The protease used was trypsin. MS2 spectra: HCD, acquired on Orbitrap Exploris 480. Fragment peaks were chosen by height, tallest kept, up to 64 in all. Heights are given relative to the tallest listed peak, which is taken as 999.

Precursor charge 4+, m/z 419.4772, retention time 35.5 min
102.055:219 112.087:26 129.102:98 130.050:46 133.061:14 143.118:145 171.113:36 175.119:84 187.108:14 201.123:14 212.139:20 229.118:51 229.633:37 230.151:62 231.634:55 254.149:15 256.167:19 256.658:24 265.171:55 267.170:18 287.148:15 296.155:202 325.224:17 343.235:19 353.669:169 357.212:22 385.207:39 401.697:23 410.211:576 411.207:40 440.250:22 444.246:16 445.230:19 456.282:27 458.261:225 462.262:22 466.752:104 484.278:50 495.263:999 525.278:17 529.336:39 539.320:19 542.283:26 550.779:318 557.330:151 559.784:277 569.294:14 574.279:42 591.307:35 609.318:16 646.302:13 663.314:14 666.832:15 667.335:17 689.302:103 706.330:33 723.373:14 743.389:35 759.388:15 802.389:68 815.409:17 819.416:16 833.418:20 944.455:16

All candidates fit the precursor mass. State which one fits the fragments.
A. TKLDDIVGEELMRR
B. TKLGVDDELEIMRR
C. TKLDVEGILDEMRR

TKLDVEGILDEMRR, choice C. The matched b and y ions number 15 for A, 9 for B and 22 for C.

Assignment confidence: high
Matched peaks: 495.263 y8^2 | 410.211 y6^2 | 550.779 y9-H2O^2 | 559.784 y9^2 | 458.261 b4 | 102.055 imm. E | 296.155 y4^2 | 353.669 y5^2 | 557.330 b5 | 143.118 GI-CO internal | 466.752 y7^2 | 689.302 y5-NH3 | 175.119 y1 | 802.389 y6-NH3 | 230.151 b2 | 231.634 y3^2 | 229.118 LD internal | 574.279 y4-NH3 | 529.336 a5 | 229.633 b4^2 | 171.113 GI internal | 591.307 y4 | 743.389 b7 | 706.330 y5 | 456.282 KLDV internal | 112.087 imm. R-NH3 | 401.697 y6-NH3^2 | 462.262 y3 | 440.250 b4-H2O | 357.212 KLD internal | 212.139 b2-H2O | 539.320 b5-H2O | 343.235 b3 | 445.230 y3-NH3 | 525.278 y13^3 | 667.335 y11^2 iso1 | 325.224 b3-H2O | 819.416 y6 | 609.318 y10^2 | 287.148 y4-H2O^2 | 666.832 y11^2 | 201.123 LD-CO internal | 723.373 y12^2